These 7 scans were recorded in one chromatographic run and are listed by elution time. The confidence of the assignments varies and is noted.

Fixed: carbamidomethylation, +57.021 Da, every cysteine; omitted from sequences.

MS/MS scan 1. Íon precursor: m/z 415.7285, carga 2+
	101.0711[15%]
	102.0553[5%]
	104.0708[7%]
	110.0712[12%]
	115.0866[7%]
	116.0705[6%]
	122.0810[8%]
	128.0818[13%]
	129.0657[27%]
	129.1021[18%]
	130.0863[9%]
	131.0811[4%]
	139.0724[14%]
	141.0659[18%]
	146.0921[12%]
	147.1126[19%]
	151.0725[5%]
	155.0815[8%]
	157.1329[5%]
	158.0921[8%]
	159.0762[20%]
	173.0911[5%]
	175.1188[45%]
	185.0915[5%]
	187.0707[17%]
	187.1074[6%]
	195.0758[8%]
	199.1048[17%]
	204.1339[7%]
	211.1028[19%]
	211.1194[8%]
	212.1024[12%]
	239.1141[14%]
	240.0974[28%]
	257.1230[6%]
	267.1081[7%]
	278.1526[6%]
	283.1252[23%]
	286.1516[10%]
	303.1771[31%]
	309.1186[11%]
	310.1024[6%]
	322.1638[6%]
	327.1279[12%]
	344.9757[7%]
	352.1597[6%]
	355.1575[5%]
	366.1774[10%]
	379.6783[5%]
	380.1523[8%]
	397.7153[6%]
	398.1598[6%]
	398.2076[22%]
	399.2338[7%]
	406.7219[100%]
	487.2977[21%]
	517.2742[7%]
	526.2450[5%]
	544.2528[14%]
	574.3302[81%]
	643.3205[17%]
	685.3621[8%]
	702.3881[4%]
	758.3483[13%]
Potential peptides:
1. QQSALQR (95%)
Interpreted peaks:
406.7219	p-18^2
574.3302	y5
175.1188	y1
303.1771	y2
240.0974	b2-17
487.2977	y4
159.0762	internal-SA
141.0659	internal-SA-18
101.0711	a1
239.1141	b2-18
327.1279	b3-17
286.1516	y2-17
685.3621	y6-17
158.0921	y1-17
399.2338	y3-17
257.1230	b2
702.3881	y6
131.0811	internal-SA-28

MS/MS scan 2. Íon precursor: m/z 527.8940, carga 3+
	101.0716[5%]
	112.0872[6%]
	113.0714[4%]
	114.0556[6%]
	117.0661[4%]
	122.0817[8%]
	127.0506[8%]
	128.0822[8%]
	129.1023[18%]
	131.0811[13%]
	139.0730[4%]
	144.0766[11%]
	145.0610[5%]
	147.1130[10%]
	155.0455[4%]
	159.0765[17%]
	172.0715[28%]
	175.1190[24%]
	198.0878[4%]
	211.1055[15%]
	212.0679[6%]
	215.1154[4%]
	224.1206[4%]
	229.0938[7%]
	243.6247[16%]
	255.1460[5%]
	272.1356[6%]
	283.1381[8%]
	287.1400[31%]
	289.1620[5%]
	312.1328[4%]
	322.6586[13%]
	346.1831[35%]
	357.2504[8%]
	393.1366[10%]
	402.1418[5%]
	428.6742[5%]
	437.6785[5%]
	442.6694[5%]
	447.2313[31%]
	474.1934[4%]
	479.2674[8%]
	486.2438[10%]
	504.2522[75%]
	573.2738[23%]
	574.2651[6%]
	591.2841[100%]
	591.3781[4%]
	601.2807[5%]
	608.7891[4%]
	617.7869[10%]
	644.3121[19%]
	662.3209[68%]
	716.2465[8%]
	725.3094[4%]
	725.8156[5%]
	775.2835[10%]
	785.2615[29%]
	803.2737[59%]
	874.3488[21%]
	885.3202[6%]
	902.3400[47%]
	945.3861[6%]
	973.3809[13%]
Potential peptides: unknown

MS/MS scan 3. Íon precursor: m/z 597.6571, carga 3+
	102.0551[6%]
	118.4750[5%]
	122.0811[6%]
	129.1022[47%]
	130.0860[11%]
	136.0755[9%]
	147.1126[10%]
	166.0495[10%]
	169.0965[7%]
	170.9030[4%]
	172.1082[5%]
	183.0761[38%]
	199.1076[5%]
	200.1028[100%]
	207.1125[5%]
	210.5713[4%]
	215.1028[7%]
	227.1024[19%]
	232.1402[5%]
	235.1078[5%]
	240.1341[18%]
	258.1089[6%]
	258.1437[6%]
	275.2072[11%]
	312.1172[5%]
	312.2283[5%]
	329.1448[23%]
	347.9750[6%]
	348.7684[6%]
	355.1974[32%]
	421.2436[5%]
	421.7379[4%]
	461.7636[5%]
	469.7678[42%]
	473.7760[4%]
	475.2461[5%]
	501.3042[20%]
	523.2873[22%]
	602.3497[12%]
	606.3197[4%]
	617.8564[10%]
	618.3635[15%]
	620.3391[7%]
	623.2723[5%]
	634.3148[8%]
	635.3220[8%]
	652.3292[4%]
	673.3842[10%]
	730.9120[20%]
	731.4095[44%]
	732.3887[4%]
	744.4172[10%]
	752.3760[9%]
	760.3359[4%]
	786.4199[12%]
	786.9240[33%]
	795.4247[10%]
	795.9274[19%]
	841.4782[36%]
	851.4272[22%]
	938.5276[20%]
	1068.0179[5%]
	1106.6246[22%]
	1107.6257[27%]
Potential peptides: not identified

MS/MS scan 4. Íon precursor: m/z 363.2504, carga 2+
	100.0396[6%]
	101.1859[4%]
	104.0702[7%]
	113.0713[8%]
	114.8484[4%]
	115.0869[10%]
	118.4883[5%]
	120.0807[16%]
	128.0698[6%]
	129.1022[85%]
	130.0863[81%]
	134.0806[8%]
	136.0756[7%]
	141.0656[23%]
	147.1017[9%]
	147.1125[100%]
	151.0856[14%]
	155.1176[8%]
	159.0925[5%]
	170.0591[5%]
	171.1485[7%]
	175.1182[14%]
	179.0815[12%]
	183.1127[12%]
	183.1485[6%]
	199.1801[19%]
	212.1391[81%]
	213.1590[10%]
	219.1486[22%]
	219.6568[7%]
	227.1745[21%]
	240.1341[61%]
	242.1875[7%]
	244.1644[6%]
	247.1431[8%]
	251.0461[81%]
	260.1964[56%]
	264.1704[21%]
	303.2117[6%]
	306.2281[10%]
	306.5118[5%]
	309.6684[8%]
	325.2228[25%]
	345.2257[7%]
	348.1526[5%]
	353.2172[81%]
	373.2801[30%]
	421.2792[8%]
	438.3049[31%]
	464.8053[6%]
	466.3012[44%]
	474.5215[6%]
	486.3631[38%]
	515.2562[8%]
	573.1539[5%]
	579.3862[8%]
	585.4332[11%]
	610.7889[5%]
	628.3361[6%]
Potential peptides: unidentified

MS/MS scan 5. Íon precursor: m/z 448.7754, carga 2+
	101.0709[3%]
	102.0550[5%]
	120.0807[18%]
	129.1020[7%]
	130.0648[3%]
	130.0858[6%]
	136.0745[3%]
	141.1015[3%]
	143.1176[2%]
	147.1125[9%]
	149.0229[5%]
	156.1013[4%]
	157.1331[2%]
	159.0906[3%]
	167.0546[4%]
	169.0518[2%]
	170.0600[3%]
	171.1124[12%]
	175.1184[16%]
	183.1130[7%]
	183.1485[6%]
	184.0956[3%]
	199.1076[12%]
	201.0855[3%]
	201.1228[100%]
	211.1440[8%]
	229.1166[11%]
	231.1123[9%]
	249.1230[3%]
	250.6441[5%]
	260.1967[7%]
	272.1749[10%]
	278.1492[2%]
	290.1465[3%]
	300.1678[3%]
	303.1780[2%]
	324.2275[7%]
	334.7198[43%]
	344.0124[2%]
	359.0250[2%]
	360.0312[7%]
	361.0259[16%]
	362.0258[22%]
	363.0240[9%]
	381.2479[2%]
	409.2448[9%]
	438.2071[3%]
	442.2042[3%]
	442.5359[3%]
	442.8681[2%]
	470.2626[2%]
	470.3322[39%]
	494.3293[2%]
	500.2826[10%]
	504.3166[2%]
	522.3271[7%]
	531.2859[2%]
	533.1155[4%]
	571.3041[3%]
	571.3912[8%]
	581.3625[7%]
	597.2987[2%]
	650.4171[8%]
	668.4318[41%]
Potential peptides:
1. DLPTPLIK (75%)
Interpreted peaks:
201.1228	a2
334.7198	y6^2
668.4318	y6
470.3322	y4
171.1124	internal-PT-28
199.1076	internal-PT
229.1166	b2
409.2448	internal-LPTP
147.1125	y1
211.1440	internal-LP
650.4171	y6-18
324.2275	internal-PLI
129.1020	y1-18
522.3271	internal-PTPLI
260.1967	y2
183.1485	internal-LP-28
130.0858	y1-17

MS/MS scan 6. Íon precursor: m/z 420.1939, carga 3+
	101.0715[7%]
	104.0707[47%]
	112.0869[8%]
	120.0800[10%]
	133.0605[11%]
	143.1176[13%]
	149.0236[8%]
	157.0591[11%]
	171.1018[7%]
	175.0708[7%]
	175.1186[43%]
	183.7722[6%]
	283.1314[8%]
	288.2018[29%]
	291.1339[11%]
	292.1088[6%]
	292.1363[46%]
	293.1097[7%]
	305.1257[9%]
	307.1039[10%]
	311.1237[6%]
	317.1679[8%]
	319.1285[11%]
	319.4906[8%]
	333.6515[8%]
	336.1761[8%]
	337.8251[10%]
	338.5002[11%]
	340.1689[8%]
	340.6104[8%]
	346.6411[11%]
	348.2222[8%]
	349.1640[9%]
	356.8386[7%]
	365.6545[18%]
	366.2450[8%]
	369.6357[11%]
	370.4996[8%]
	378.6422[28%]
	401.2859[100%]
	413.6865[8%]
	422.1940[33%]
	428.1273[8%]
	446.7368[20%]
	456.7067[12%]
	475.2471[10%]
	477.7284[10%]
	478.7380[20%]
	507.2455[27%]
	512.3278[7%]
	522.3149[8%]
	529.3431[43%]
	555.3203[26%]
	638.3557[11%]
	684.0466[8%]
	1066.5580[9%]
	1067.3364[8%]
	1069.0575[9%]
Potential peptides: not identified

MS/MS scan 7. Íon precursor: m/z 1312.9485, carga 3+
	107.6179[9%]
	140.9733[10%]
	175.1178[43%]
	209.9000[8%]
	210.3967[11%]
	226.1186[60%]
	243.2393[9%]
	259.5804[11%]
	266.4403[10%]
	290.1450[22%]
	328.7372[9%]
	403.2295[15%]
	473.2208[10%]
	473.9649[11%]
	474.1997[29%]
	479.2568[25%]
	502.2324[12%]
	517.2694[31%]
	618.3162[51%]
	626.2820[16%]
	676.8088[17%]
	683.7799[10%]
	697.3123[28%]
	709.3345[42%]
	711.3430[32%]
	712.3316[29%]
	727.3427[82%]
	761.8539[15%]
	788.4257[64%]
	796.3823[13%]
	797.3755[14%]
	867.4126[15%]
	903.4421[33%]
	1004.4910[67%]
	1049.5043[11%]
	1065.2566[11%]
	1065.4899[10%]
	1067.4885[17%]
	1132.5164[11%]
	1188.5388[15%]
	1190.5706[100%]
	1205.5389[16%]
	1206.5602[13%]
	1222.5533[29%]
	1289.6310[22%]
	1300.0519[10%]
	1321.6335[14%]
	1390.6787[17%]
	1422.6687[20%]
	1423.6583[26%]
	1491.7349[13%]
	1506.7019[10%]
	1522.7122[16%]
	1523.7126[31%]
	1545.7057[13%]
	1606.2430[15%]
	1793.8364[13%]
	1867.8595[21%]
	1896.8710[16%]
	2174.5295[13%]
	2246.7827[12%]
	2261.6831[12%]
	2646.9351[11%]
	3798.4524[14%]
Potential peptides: unidentified

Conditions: This one is from Marchantia polymorpha. Thalli with rhizoids ground, urea/DTT extraction, chloroform-methanol precipitation, trypsin digest; pooled library SCX StageTip fractionation; EASY-nLC 1200 C18 nanoLC, Q Exactive Plus, data-dependent Top15 HCD. The peptides come from proteins digested with trypsin. Fragmentation: HCD; instrument: Q Exactive Plus.